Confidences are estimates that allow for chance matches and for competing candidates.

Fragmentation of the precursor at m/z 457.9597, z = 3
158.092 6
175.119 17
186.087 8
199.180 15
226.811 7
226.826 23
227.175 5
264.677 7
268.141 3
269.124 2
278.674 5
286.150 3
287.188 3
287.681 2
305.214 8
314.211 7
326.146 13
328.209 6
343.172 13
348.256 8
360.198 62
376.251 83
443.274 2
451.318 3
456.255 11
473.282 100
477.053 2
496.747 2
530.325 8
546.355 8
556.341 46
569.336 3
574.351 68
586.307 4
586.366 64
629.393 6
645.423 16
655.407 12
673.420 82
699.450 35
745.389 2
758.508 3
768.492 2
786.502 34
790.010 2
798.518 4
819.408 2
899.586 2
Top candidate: [TMTpro]-APTVLIIGQR
Probability correct: 99%
Runners-up: none in contention
Modified residues: a TMTpro tag on the N-terminus | Formula: C56[13C]7H111N15[15N]2O16 | Precursor error: +0.2 ppm | Intensity explained: 87% | Bonds covered: 7 of 9 | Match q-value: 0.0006 | Protein match: Probable hydrolytic enzyme (Bd0873, Q6MPI1) | Position in protein: 265-274 | Organism: Bdellovibrio bacteriovorus
Assignments: 175.119 = y1+, 360.198 = y3+, 473.282 = y4+, 586.366 = y5+, 699.450 = y6+, 798.518 = y7+, 376.251 = b1+, 574.351 = b3+, 673.420 = b4+, 786.502 = b5+, 899.586 = b6+, 158.092 = y1-NH3+, 286.150 = y2-NH3+, 343.172 = y3-NH3+, 456.255 = y4-NH3+, 569.336 = y5-NH3+, 556.341 = b3-H2O+, 655.407 = b4-H2O+, 768.492 = b5-H2O+, 348.256 = a1+, 546.355 = a3+, 645.423 = a4+, 758.508 = a5+, 186.087 = int GQ, 199.180 = int LI-CO, 227.175 = int LI, 305.214 = intact tag

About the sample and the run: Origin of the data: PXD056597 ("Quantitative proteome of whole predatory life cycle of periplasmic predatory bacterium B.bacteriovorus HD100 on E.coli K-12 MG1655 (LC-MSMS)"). Derived from Bdellovibrio bacteriovorus HD100. The sample: strain: HD100 and K-12 MG1655; material: cell pellet; genotype: wild type; medium: Ca/HEPES buffer. Protease used: trypsin. Tandem mass spectra were obtained on Orbitrap Fusion Lumos.